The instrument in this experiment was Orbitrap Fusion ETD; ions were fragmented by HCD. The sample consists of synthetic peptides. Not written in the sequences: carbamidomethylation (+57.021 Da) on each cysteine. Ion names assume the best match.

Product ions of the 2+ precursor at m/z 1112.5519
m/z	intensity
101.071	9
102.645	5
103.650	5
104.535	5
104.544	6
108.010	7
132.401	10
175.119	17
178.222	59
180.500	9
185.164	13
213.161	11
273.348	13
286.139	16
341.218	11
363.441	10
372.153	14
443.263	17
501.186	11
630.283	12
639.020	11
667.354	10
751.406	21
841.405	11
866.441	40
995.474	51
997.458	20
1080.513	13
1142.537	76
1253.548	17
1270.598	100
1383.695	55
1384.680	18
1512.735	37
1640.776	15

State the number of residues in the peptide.
Residues: 19.

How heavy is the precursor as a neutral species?
The value is 2223.089 Da, the product of (m/z − 1.00728) and 2.

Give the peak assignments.
175.12	y1 +R
751.41	y6
866.44	y7 +D
995.47	y8 +E
1142.54	y9 +F
1270.60	y10 +Q
1383.70	y11 +I
1512.74	y12 +E
1640.78	y13 +Q
213.16	b2 +VL
341.22	b3 +Q
841.41	b8
1253.55	y10-NH3
997.46	y17-H2O²⁺
185.16	a2
372.15	internal QGGE
101.07	Imm-Q
1384.68	y11 isotope

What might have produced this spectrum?
VLQGGEQEIQFEDFTNTLR (secure)

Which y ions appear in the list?
y1, y6, y7, y8, y9, y10, y11, y12 and y13.